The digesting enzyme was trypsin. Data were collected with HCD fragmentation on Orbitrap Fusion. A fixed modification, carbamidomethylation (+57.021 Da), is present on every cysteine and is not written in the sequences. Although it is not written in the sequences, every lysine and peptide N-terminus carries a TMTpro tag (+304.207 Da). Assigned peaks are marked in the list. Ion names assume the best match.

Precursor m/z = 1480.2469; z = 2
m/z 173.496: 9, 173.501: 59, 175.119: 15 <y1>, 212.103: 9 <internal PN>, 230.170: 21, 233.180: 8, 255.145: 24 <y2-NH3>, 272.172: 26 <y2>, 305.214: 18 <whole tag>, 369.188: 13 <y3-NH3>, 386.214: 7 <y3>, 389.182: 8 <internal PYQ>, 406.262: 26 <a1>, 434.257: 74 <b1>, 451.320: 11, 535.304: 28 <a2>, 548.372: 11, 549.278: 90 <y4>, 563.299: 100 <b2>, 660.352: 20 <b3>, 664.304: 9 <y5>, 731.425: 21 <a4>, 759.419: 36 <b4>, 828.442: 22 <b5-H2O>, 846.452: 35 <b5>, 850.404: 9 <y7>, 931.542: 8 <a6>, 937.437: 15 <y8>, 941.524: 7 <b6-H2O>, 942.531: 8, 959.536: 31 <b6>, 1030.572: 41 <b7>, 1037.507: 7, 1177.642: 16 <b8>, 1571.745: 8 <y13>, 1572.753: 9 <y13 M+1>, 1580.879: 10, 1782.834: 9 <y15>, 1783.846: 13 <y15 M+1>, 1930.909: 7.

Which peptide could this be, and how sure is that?
EEPVSLAFPNPYQFVSSVDYNPR [confident, 99%]

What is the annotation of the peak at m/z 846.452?
The peak at m/z 846.452 is b5: the first 5 residues (EEPVS), charge 1+.

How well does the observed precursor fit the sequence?
Expected m/z 1480.2435; deviation +2.3 ppm.

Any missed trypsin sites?
Zero.

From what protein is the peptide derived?
Adhesion G protein-coupled receptor L1 (Adgrl1, O88917), residues 355 to 377.